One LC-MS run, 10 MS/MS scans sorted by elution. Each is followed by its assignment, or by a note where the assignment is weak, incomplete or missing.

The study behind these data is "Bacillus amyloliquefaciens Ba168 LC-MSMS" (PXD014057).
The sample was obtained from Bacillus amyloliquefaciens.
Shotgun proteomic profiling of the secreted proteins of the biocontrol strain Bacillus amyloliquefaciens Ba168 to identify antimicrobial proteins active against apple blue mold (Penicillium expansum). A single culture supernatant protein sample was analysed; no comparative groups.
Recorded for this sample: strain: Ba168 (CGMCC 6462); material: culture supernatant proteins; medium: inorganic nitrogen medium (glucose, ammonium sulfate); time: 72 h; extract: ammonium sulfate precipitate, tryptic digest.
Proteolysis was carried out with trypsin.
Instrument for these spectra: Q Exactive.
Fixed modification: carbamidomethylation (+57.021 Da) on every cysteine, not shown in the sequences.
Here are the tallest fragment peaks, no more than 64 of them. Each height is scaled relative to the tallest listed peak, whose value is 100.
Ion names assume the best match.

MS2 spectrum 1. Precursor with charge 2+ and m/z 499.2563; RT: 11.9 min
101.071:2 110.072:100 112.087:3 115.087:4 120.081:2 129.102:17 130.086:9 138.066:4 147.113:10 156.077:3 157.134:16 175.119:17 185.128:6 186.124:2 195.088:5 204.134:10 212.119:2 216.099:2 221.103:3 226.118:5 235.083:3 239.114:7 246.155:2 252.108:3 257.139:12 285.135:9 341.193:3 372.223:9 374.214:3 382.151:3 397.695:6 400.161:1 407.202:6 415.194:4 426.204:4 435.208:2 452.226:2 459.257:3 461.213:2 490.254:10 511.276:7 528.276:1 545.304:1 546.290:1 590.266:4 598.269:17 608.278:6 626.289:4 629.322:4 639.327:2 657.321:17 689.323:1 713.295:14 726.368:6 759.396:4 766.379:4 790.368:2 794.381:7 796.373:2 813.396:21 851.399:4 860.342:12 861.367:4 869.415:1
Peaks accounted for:
mz,ion
147.113,y1 +K
204.134,y2 +G
341.193,y3 +H
415.194,b3 +REE
528.276,b4 +I
657.321,b5 +E
794.381,b6 +H
397.695,b6++
851.399,b7 +G
426.204,b7++
129.102,y1-H2O
130.086,y1-NH3
186.124,y2-H2O
452.226,y4-H2O
629.322,a5
766.379,a6
490.254,precursor-H2O++
195.088,HG internal
110.072,immonium H
112.087,immonium R-NH3
Top hit: REEIEHGK, 70%
Measured neutral mass: 996.498 Da

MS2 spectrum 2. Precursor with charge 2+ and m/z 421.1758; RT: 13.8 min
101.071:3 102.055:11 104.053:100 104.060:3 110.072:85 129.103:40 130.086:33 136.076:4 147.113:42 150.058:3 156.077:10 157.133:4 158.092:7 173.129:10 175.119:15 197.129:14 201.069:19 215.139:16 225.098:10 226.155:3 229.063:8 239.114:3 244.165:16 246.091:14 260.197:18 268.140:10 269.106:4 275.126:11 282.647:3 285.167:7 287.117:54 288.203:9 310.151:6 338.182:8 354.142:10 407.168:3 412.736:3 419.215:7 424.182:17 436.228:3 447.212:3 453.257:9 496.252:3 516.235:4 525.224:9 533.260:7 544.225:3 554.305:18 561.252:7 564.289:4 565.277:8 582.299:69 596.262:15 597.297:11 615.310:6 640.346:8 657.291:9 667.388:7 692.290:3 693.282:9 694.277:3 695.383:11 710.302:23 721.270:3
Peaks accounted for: none made
Top hit: none found
Measured neutral mass: 840.337 Da

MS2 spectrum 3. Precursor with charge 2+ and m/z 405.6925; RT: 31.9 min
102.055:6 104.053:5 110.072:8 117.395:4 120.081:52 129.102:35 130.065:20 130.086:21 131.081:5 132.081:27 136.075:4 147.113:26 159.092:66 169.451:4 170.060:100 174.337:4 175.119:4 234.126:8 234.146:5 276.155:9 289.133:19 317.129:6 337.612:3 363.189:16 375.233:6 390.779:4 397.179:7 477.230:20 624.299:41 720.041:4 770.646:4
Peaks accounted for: none made
Top hit: none found
Measured neutral mass: 809.370 Da

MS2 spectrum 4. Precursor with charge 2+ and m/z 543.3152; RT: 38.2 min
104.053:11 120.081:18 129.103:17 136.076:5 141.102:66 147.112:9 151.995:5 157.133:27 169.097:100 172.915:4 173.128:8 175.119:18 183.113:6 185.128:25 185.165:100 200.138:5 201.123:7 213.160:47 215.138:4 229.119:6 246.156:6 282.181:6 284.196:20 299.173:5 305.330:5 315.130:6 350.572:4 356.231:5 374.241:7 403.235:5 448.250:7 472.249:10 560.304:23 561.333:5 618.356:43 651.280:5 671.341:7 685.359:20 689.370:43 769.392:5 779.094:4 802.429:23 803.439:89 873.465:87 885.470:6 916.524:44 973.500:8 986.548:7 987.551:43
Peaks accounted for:
mz,ion
147.112,y1 +K
374.241,y3 +QV
560.304,y5 +GE
802.429,y7 +IE
873.465,y8 +A
986.548,y9 +I
213.160,b2 +VI
284.196,b3 +A
129.103,y1-H2O
356.231,y3-H2O
185.165,a2
315.130,GEQ internal
Top hit: VIAIEGEQVK, 90%
Elemental formula: C48H84N12O16; Calculated mass: 1084.6128 Da; Explained intensity: 34%; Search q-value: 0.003; Measured neutral mass: 1084.616 Da

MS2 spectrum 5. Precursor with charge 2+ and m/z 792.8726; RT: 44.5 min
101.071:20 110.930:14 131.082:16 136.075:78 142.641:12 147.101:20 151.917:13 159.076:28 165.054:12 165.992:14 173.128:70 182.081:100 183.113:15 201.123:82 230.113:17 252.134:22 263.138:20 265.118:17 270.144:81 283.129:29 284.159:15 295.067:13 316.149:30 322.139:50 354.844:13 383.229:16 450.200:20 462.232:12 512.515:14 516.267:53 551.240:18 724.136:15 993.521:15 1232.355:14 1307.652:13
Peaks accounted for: none made
Top hit: none found
Measured neutral mass: 1583.731 Da

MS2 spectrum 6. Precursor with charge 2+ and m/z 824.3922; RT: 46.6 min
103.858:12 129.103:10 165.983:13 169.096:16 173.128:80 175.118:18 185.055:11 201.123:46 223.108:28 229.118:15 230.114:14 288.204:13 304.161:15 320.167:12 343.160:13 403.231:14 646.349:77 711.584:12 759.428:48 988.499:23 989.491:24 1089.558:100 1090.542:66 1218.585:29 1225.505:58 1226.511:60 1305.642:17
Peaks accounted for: none made
Top hit: no peptide assigned
Measured neutral mass: 1646.770 Da

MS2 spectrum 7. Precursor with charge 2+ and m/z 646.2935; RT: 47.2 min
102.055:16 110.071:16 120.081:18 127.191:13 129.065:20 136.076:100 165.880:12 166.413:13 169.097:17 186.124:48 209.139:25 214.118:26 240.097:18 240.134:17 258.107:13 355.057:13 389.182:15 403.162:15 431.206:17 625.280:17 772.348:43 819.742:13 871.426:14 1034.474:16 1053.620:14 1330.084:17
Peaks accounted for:
mz,ion
625.280,y5
772.348,y6 +F
871.426,y7 +V
1034.474,y8 +Y
258.107,b2 +EQ
240.097,b2-H2O
403.162,b3-H2O
102.055,a1
120.081,immonium F
136.076,immonium Y
Top hit: EQYVFYEADK, 85%
Elemental formula: C60H82N12O20; Calculated mass: 1290.5768 Da; Explained intensity: 48%; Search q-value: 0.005; Measured neutral mass: 1290.572 Da

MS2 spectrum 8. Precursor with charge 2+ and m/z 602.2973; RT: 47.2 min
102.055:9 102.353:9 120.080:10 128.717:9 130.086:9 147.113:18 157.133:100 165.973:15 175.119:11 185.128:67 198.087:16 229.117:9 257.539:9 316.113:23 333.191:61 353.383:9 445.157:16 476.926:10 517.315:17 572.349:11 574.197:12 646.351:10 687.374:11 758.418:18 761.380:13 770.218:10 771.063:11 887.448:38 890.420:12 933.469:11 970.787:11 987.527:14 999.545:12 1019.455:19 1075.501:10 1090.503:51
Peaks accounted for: none made
Top hit: unknown
Measured neutral mass: 1202.580 Da

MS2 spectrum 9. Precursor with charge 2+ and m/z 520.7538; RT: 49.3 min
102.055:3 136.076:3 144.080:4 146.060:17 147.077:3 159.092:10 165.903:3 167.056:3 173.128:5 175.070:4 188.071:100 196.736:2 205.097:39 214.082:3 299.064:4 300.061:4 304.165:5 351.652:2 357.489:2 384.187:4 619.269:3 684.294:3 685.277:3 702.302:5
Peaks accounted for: none made
Top hit: no reliable match
Measured neutral mass: 1039.493 Da

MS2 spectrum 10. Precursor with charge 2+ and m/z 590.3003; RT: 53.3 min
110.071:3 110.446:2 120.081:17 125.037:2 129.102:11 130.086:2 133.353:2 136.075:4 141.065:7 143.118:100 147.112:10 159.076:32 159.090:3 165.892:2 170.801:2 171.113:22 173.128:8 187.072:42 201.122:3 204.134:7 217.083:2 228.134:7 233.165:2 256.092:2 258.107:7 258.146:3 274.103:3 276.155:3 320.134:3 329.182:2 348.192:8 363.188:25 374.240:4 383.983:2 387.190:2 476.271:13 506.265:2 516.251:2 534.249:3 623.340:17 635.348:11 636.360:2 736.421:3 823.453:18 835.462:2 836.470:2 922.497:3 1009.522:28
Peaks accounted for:
mz,ion
147.112,y1 +K
204.134,y2 +G
374.240,y4 +GI
635.348,y6 +FN
835.462,y8 +SI
922.497,y9 +S
187.072,b2 +DA
258.107,b3 +A
129.102,y1-H2O
130.086,y1-NH3
159.076,a2
348.192,SIF internal
120.081,immonium F
836.470,y8 M+1
Top hit: DAASSIFNGIGK, 80%
Measured neutral mass: 1178.586 Da
Apparently also in the isolation window: GIGESLFISEK/2 at m/z 590.32, with b2 171.113, b3 228.134, y2 276.155, y3 363.188, y4 476.271, y5 623.340, y6 736.421, y7 823.453, y9 1009.522